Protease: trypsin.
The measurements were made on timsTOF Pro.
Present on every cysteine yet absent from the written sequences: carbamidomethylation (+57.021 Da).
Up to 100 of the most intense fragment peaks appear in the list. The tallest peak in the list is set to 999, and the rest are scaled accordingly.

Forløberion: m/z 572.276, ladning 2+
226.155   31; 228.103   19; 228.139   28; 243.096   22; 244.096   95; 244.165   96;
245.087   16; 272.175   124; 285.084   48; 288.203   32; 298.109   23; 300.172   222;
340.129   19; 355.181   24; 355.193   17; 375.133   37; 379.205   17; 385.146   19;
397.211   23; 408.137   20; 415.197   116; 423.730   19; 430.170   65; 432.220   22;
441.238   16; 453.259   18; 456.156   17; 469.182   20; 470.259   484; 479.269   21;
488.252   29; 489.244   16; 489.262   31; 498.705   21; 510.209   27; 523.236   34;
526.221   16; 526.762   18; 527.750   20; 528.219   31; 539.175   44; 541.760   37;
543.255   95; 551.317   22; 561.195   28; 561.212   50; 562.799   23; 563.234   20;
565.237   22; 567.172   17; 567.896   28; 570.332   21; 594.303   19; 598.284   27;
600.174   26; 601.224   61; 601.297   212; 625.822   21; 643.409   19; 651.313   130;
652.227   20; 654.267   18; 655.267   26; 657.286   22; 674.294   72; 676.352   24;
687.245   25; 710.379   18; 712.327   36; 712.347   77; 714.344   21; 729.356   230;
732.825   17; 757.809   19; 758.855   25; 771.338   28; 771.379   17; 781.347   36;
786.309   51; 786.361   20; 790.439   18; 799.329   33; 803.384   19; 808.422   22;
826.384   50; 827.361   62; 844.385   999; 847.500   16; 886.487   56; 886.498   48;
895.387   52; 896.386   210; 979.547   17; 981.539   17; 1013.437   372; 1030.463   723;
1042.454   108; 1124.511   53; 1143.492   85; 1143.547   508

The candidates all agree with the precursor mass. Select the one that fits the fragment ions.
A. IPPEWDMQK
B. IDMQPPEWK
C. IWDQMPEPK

Answer: C, IWDQMPEPK.

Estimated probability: 0.99
Matched peaks:
y2-H2O: 226.155
y2: 244.165
a2: 272.175
b2: 300.172
y3-H2O: 355.193
DQM internal: 375.133
b3: 415.197
WDQ internal: 430.170
y4: 470.259
b4: 543.255
WDQM internal: 561.212
y5: 601.297
b5: 674.294
y6-NH3: 712.327
y6: 729.356
b6: 771.338
y7-NH3: 827.361
y7: 844.385
y8-NH3: 1013.437
y8: 1030.463
prec: 1143.547